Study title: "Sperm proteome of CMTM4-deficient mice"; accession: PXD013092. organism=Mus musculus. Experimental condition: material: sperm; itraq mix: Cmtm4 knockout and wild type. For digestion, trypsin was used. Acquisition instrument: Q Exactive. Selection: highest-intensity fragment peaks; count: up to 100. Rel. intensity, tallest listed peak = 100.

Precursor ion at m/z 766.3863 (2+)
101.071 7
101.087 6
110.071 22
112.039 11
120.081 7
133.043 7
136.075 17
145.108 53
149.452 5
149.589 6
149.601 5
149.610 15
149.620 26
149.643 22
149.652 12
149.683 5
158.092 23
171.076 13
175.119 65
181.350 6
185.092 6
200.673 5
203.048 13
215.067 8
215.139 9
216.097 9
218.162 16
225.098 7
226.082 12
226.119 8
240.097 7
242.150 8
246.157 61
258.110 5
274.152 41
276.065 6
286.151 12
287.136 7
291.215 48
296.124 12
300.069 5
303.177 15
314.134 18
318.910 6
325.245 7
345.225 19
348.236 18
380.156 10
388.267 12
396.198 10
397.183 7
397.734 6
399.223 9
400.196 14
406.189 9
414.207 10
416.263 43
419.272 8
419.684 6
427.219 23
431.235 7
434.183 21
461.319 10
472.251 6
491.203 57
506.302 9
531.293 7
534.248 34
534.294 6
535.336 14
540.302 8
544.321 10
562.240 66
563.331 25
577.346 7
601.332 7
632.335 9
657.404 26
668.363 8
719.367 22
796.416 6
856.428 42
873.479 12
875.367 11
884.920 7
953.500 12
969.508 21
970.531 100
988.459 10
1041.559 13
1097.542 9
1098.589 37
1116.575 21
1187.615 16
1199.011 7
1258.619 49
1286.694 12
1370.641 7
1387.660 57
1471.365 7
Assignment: [iTRAQ4plex]-EC[Carbamidomethyl]GAPSELLQQR
Est. probability: 0.99
PTMs: an iTRAQ 4-plex tag on the N-terminus and carbamidomethylation on C2
Molecular formula: C60[13C]3H106N19[15N]O22S
Calculated mass: 1530.7582 Da
Mass error: -0.1 ppm
Explained intensity: 50%
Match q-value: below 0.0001
Species: Mus musculus
Neutral mass: 1530.758 Da
Explained peaks:
mz,ion
970.53,y8
562.24,b4
175.12,y1
246.16,a1
491.20,b3
145.11,tag ion
1258.62,y11
274.15,b1
1098.59,y10
534.25,a4
657.40,y5
158.09,y1-NH3
427.22,internal-PSEL
434.18,b2
314.13,internal-PSE
303.18,y2
1041.56,y9
296.12,internal-PSE-H2O
873.48,y7
953.50,y8-NH3
286.15,y2-NH3
875.37,b7
544.32,y4
414.21,y3-NH3
988.46,b8
406.19,a2
668.36,internal-PSELLQ
540.30,internal-PSELL
226.12,internal-GAP
431.24,y3
101.07,imm(Q)
133.04,imm(C(cam))